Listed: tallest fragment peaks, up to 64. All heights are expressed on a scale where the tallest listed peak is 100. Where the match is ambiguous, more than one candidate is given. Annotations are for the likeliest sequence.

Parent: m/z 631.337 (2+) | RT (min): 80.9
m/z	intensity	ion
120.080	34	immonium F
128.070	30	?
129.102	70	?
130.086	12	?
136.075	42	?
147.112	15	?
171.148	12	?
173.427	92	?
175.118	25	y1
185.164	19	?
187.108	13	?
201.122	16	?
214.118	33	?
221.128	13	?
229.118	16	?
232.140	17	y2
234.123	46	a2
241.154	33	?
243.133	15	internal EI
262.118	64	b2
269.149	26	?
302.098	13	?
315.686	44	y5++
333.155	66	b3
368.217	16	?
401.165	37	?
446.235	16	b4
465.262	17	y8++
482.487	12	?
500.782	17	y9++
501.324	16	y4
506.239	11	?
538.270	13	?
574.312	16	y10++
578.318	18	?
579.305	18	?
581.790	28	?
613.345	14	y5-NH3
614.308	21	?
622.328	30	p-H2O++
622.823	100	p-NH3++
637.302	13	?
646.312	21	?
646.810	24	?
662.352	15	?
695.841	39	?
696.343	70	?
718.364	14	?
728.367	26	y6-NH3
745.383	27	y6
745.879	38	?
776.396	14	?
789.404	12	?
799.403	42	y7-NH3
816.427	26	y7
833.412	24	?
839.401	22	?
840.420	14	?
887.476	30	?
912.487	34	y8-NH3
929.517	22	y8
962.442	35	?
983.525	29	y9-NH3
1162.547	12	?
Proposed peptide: NFALADEIRGR (near certain)
Molecular formula: C54H88N18O17
Matched intensity: 42%
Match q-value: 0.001
From protein: Cysteine--tRNA ligase (cysS, C0CXI1)
Protein positions: 439-449
Protein's organism: [Clostridium] asparagiforme
Observed mass: 1260.659 Da

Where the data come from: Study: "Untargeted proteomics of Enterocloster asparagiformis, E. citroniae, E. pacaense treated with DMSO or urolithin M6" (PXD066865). Sample conditions: material: cell lysate; treatment: vehicle (DMSO); time: 4 h. The peptides result from digestion with trypsin. Spectra were acquired on Orbitrap Fusion.